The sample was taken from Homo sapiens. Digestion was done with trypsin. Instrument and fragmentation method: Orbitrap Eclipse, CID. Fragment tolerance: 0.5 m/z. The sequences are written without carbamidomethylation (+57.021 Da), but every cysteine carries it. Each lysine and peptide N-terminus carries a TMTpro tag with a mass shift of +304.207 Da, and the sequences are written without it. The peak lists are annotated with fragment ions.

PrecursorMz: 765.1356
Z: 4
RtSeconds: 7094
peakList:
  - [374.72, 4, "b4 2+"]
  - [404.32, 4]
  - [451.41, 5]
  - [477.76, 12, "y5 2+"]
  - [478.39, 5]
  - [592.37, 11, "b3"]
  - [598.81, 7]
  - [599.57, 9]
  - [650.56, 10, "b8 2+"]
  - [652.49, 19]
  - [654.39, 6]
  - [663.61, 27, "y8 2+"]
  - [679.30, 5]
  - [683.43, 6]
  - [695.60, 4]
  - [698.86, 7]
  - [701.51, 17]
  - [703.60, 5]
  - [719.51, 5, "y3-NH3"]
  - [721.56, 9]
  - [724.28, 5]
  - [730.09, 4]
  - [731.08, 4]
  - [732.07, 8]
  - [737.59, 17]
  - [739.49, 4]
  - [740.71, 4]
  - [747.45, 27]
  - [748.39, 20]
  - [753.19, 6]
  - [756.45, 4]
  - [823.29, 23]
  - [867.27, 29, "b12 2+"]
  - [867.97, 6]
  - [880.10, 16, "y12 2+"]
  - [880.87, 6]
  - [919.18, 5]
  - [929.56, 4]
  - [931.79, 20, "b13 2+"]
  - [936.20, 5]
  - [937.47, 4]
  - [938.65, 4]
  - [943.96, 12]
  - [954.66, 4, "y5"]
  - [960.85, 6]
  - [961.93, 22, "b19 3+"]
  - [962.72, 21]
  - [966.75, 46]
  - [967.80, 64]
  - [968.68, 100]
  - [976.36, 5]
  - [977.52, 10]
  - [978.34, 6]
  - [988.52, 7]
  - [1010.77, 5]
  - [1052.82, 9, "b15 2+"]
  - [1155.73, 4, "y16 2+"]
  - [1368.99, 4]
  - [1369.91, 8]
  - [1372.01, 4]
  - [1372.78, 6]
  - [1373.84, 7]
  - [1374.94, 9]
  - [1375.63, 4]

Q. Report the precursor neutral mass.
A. Computed: 3056.513 Da. Method: (m/z − 1.00728) × 4.

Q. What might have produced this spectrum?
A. TADRQYMEGFNDELEAFKER (prob. 0.99)